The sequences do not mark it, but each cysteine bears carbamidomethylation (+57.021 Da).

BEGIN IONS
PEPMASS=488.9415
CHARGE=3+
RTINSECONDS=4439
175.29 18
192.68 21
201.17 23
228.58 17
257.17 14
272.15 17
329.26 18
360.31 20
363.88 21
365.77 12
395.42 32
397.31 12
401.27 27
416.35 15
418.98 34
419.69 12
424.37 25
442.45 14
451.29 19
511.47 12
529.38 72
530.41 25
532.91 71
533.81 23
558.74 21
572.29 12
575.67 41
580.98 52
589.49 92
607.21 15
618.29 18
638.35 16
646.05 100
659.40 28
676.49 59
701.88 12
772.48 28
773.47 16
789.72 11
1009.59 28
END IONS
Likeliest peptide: [Formyl]-RRDGYLFQLLR
Assignment confidence: 85%
Chemical formula: C66H105N21O17 | Monoisotopic mass: 1463.7997 Da | Cleavages seen: 7 of 10 | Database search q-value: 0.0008 | Protein match: Histidine-rich glycoprotein (HRG, P04196) | Location: 42-52 | Measured neutral mass: 1463.803 Da
Identified fragments: 175.29 (y1 +R), 401.27 (y3 +LL), 201.17 (y3^2+), 529.38 (y4 +Q), 676.49 (y5 +F), 1009.59 (y8 +GYL), 228.58 (b3^2+ +[Formyl]-RRD), 257.17 (b4^2+ +G), 532.91 (b8^2+), 589.49 (b9^2+ +L), 646.05 (b10^2+ +L), 511.47 (y4-H2O), 395.42 (y6^2+ or b6^2+), 659.40 (y5-NH3 or b5-NH3), 772.48 (y6-NH3 or b6-NH3), 530.41 (y4 13C)

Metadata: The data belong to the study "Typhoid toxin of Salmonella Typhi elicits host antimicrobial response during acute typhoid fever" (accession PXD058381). Taxon: Homo sapiens. Recorded for this sample: material: blood plasma, immunodepleted of 14 abundant proteins. Digest: trypsin. Which instrument and fragmentation? LTQ Orbitrap Elite and CID. Fragments were measured at unit resolution, so match them within 0.5 m/z.